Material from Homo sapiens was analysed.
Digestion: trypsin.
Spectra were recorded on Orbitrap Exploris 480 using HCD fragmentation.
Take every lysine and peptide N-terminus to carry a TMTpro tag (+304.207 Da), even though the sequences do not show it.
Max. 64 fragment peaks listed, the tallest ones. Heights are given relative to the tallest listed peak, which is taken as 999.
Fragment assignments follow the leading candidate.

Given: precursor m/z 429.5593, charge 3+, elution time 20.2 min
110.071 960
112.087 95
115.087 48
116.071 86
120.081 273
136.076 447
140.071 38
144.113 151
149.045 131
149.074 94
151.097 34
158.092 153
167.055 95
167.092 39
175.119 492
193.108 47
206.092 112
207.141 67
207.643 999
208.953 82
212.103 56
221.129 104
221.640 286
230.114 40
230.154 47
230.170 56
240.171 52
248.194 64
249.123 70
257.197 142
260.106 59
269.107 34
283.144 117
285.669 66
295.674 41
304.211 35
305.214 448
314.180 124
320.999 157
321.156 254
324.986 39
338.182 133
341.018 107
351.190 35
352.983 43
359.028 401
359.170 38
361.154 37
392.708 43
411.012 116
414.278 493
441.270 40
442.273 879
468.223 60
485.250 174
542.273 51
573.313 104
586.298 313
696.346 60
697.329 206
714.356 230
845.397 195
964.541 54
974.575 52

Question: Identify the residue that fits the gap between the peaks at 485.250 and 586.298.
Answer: The spacing comes out at 101.048. That corresponds to threonine (T), residue mass 101.048.

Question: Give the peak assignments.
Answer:
y1 +R	175.119
y2 +Y	338.182
y3 +F	485.250
y4 +T	586.298
y5 +Q	714.356
y6 +M	845.397
b1 +H	442.273
b1^2	221.640
b2 +M	573.313
b3^2 +Q	351.190
y1-NH3	158.092
y2-NH3	321.156
y3-NH3	468.223
y5-H2O	696.346
y5-NH3	697.329
b4-H2O^2	392.708
a1	414.278
int. QT-H2O	212.103
int. TF-CO	221.129
int. QT	230.114
int. TF	249.123
int. MQ	260.106
int. MQT	361.154
immonium H	110.071
immonium R-NH3	112.087
immonium F	120.081
immonium Y	136.076
intact tag	305.214

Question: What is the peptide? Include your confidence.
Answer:
* HMQTFYR	99%